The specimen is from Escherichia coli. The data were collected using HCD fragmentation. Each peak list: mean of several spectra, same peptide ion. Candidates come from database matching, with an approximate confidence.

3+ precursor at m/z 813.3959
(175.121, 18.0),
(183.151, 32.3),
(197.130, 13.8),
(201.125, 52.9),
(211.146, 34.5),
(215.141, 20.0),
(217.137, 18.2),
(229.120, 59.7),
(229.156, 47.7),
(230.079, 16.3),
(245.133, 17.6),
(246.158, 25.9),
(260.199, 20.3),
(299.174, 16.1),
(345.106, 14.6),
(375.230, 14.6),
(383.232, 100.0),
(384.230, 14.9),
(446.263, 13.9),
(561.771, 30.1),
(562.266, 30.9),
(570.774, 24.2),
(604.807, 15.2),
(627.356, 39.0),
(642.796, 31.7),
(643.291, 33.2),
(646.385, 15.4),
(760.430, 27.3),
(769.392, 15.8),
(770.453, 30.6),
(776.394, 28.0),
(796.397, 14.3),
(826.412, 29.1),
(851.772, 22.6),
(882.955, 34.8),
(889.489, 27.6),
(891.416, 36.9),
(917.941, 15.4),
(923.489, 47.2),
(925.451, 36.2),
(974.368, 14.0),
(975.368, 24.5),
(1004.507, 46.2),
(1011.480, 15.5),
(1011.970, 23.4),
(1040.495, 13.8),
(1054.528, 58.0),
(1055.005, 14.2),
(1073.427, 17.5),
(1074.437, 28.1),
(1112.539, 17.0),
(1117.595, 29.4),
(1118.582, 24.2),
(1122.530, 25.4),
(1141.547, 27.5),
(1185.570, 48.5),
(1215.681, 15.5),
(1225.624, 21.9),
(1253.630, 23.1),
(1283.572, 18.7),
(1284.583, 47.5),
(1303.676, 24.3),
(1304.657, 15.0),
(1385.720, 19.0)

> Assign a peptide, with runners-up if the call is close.
1. LYRDTFENTLMMYNSLADLK [confident]

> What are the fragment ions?
260.199 y2, 375.230 y3, 446.263 y4, 646.385 y6, 760.430 y7, 923.489 y8, 1054.528 y9, 1185.570 y10, 217.137 b3^2, 796.397 b6, 925.451 b7, 570.774 b9^2, 1253.630 b10, 1122.530 b9-H2O, 561.771 b9-H2O^2, 562.266 b9-NH3^2, 1225.624 a10

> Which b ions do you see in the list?
b3, b6, b7, b9 and b10.

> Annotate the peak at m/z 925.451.
At m/z 925.451: b7, corresponding to the first 7 residues (LYRDTFE), charge 1+.

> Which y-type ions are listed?
y2, y3, y4, y6, y7, y8, y9 and y10.